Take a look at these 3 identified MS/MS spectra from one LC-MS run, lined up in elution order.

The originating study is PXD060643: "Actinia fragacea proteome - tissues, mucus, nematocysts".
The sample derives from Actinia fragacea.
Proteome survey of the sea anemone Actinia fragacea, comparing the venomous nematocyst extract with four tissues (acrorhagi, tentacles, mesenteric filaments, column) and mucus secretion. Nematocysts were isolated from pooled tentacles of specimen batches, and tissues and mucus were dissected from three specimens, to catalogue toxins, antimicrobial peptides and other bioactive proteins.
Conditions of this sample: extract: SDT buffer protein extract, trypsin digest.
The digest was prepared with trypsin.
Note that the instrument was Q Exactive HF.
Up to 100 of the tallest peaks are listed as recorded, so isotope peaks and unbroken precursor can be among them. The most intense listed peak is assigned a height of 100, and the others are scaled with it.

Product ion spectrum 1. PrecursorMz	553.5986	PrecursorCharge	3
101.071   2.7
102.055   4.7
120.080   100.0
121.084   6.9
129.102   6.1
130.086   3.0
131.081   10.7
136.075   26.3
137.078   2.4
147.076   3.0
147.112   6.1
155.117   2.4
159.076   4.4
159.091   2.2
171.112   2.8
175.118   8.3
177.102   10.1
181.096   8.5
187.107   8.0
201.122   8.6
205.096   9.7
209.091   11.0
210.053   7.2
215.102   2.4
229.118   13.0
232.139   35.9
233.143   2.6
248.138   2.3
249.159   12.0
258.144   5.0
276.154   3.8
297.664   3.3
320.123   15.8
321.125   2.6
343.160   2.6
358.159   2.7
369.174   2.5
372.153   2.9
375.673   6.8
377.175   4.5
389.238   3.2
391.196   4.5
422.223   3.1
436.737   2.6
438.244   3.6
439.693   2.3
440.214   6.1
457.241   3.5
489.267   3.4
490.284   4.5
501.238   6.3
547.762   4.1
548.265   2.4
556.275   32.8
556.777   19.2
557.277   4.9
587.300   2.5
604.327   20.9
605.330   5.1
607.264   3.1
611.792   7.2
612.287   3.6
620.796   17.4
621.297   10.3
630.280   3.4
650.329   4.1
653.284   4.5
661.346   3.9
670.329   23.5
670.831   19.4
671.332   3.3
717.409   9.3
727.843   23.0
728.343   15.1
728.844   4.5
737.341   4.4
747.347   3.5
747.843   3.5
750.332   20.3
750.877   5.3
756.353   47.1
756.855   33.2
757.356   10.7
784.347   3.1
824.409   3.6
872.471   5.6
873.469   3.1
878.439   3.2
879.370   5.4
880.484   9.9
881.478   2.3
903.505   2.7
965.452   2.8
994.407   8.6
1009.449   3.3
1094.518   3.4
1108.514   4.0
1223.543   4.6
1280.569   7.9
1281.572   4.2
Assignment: FGDVEPIRDEGPDGR
Certainty: 99%
Protein: Uncharacterized protein LOC116305851 isoform X1 (LOC116305851, A0A6P8IWC8)
Position in protein: 51-65
Annotation:
  102.055 E immonium
  120.080 F immonium
  121.084 F immonium isotope
  175.118 y1
  177.102 a2
  187.107 internal DV-CO
  205.096 b2
  215.102 internal DV
  232.139 y2
  233.143 y2 isotope
  320.123 b3
  321.125 b3 isotope
  501.238 y5
  547.762 y10-NH3++
  548.265 y10-NH3++ isotope
  556.275 y10++
  556.777 y10++ isotope
  557.277 y10++ 2nd isotope
  611.792 y11-H2O++
  620.796 y11++
  621.297 y11++ isotope
  630.280 y6
  670.329 y12++
  670.831 y12++ isotope
  671.332 y12++ 2nd isotope
  727.843 y13++
  728.343 y13++ isotope
  728.844 y13++ 2nd isotope
  747.347 y14-H2O++
  747.843 y14-H2O++ isotope
  756.353 y14++
  756.855 y14++ isotope
  757.356 y14++ 2nd isotope
  1094.518 y10-NH3
Another precursor seems to contribute: IDEPFESDR (2+), giving b2 229.118, b3 358.159, y3 377.175, y5 653.284, y6 750.332, y8 994.407

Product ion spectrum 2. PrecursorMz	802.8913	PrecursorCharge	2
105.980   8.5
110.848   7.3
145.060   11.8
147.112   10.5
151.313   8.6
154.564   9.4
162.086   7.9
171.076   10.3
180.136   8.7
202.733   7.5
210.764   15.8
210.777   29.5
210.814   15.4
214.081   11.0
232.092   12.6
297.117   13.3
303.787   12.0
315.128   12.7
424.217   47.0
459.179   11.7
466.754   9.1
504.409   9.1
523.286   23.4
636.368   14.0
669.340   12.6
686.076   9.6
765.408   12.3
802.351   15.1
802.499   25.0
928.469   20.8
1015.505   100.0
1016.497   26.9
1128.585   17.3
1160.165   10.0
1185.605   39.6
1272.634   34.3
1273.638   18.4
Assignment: SGSTSGISYELVGGYK
Certainty: 99%
Protein: Protocadherin-like protein (LOC116305706, A0A6P8J133)
Position in protein: 1007-1022
Annotation:
  145.060 b2
  147.112 y1
  214.081 b3-H2O
  232.092 b3
  315.128 b4-H2O
  424.217 y4
  459.179 b6-H2O
  523.286 y5
  636.368 y6
  765.408 y7
  928.469 y8
  1015.505 y9
  1128.585 y10
  1185.605 y11
  1272.634 y12
  1273.638 y12 isotope

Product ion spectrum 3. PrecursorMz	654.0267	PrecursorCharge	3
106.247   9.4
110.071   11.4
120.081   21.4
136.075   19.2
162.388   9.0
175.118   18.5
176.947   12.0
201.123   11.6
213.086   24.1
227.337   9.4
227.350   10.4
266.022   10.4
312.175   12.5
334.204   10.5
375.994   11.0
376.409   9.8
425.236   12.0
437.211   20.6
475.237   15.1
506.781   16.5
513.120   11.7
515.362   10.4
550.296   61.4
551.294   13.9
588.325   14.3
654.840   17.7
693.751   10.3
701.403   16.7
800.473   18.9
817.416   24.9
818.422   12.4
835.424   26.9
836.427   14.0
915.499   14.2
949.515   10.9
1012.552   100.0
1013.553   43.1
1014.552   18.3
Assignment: HGLELPSTLPDVLLYHR
Certainty: 99%
Protein: RalBP1-associated Eps domain-containing protein 1-like isoform X1 (LOC116304253, A0A6P8ISF7)
Position in protein: 485-501
Annotation:
  110.071 H immonium
  136.075 Y immonium
  175.118 y1
  213.086 internal PD
  312.175 y2
  425.236 internal LPDV
  437.211 b4
  475.237 y3
  506.781 y8++
  550.296 b5
  551.294 b5 isotope
  588.325 y4
  701.403 y5
  800.473 y6
  817.416 b8-H2O
  818.422 b8-H2O isotope
  835.424 b8
  836.427 b8 isotope
  915.499 y7
  1012.552 y8
  1013.553 y8 isotope
  1014.552 y8 2nd isotope